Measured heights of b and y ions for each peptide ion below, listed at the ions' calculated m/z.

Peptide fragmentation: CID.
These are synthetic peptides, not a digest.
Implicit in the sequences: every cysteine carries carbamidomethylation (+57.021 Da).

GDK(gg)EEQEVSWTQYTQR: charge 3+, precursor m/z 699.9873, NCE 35
- 284.148 <20> y4++
- 303.178 <160> y2
- 348.177 <40> y5++
- 398.701 <190> y6++
- 401.172 <10> b6++
- 404.225 <529> y3
- 415.194 <150> b3
- 465.694 <100> b7++
- 491.741 <220> y7++
- 515.228 <230> b8++
- 535.257 <240> y8++
- 544.236 <180> b4
- 558.744 <270> b9++
- 567.289 <999> y4
- 584.791 <350> y9++
- 649.312 <130> y10++
- 651.784 <360> b10++
- 673.279 <270> b5
- 695.347 <40> y5
- 713.341 <40> y11++
- 766.337 <310> b12++
- 777.863 <70> y12++
- 796.395 <859> y6
- 801.337 <90> b6
- 842.384 <40> y13++
- 847.868 <360> b13++
- 898.392 <300> b14++
- 930.380 <170> b7
- 962.421 <220> b15++
- 963.453 <80> y14++
- 982.474 <250> y7
- 1029.448 <340> b8
- 1069.506 <390> y8
- 1116.480 <240> b9
- 1168.575 <40> y9
- 1302.560 <90> b10
- 1403.607 <40> b11

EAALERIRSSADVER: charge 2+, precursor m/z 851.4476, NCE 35
- 385.208 <51> b4
- 403.230 <435> y3
- 518.257 <51> y4
- 589.294 <51> y5
- 594.826 <205> y10++
- 650.336 <359> b12++
- 659.347 <26> y11++
- 670.352 <589> b6
- 676.326 <51> y6
- 699.870 <51> b13++
- 751.408 <51> y13++
- 763.358 <154> y7
- 764.392 <999> b14++
- 783.436 <26> b7
- 786.926 <512> y14++
- 939.537 <102> b8
- 1032.543 <26> y9
- 1184.638 <51> b11
- 1299.665 <435> b12
- 1398.734 <51> b13
- 1527.776 <487> b14

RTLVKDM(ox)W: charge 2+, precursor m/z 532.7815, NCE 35
- 205.097 <324> y1
- 258.156 <81> b2
- 299.705 <54> b5++
- 347.665 <189> y5++
- 352.133 <351> y2
- 357.219 <81> b6++
- 371.240 <216> b3
- 404.207 <81> y6++
- 430.737 <837> b7++
- 454.731 <81> y7++
- 467.159 <216> y3
- 470.309 <999> b4
- 595.254 <378> y4
- 598.404 <837> b5
- 694.323 <108> y5
- 713.430 <891> b6
- 807.407 <54> y6
- 860.466 <243> b7
- 908.455 <135> y7